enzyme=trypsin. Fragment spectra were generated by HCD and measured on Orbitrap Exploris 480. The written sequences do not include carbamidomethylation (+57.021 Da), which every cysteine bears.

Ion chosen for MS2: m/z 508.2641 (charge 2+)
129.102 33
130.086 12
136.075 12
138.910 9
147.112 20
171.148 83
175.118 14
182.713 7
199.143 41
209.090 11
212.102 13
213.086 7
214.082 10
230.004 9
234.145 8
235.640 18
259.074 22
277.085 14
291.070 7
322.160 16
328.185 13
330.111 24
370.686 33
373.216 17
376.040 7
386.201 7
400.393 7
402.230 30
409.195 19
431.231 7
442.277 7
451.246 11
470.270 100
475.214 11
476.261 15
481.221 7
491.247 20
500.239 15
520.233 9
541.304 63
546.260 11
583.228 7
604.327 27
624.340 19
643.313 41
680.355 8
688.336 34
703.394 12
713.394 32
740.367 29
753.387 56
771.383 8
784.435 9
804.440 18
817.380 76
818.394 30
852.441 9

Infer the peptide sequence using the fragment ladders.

The neutral mass of the precursor (m/z 508.2641, 2+) is 1014.514 Da.

In the y series, reading runs from the C-terminus and begins at water plus a proton (19.018):
y1 175.118: +156.100 = R
y3 373.216: +198.098 = possibly P + T (order not shown)
y4 470.270: +97.054 = P
y5 541.304: +71.034 = A
y6 688.336: +147.032 = M(+15.99)
y7 817.380: +129.044 = E
What is left from the last y ion to MH+: 198.14 = maybe V + V

b ladder, starting at 1.007 for a proton, read from the N-terminus:
b2 199.143: +198.136 = maybe V + V
b3 328.185: +129.042 = E
b4 475.214: +147.029 = M(+15.99)
b5 546.260: +71.046 = A
b6 643.313: +97.053 = P
b7 740.367: +97.054 = P
Subtracting water and the last b ion from MH+: 257.14 = possibly E + K, or R + T (order not shown)

b 740.367 plus y 175.118 differs from the neutral mass plus two protons by 101.04 = T

So far the sequence reads (198.136 Da)EM(ox)APPTR, with masses in place of the unread parts.

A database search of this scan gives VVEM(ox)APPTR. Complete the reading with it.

198.136 = VV (calculated 198.137)
Total: 1014.517 Da calculated, 1014.514 Da from the precursor.

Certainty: 99%
Peak annotations:
| m/z | ion |
|---|---|
| 470.270 | y4 |
| 171.148 | a2 |
| 817.380 | y7 |
| 541.304 | y5 |
| 753.387 | y7-CH4SO |
| 199.143 | b2 |
| 643.313 | b6 |
| 688.336 | y6 |
| 740.367 | b7 |
| 259.074 | int. EM(ox)-H2O |
| 409.195 | y7^2 |
| 624.340 | y6-CH4SO |
| 235.640 | y4^2 |
| 373.216 | y3 |
| 476.261 | parent-CH4SO^2 |
| 277.085 | int. EM(ox) |
| 175.118 | y1 |
| 328.185 | b3 |
| 546.260 | b5 |
| 475.214 | b4 |